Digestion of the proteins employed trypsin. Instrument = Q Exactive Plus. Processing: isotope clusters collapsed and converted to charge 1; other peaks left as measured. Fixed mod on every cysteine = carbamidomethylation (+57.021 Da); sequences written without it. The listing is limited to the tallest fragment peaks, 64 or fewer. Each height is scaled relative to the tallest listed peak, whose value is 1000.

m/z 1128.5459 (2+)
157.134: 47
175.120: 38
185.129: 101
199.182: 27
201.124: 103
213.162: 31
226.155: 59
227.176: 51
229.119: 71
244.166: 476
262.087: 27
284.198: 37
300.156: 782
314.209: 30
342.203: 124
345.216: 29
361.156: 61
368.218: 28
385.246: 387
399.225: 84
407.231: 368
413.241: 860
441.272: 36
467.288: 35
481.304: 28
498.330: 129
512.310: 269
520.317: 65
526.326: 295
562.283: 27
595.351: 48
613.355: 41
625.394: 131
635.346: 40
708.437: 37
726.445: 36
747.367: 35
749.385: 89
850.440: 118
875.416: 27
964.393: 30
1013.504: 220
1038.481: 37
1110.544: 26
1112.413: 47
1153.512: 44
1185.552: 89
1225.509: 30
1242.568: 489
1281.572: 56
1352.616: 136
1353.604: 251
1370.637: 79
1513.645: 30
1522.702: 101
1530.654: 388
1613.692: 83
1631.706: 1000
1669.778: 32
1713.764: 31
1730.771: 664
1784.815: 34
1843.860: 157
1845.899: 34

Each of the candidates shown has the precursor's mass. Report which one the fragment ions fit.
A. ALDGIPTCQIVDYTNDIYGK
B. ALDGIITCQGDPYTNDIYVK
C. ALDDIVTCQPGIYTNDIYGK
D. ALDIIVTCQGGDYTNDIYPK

D, that is, ALDIIVTCQGGDYTNDIYPK. The counts of b and y ions that match are 2 for A, 2 for B, 2 for C and 20 for D.

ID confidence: 99%
Matched peaks: 244.166: y2 | 407.231: y3 | 520.317: y4 | 635.346: y5 | 749.385: y6 | 850.440: y7 | 1013.504: y8 | 1185.552: y10 | 1242.568: y11 | 1370.637: y12 | 1530.654: y13 | 1631.706: y14 | 1730.771: y15 | 1843.860: y16 | 185.129: b2 | 300.156: b3 | 413.241: b4 | 526.326: b5 | 625.394: b6 | 726.445: b7 | 226.155: y2-H2O | 1352.616: y12-H2O | 1353.604: y12-NH3 | 1513.645: y13-NH3 | 1613.692: y14-H2O | 1713.764: y15-NH3 | 708.437: b7-H2O | 157.134: a2 | 385.246: a4 | 498.330: a5 | 199.182: int II-CO | 201.124: int VT | 213.162: int IV | 227.176: int II | 229.119: int LD | 262.087: int TC | 314.209: int IVT | 342.203: int LDI | 361.156: int VTC | 441.272: int DIIV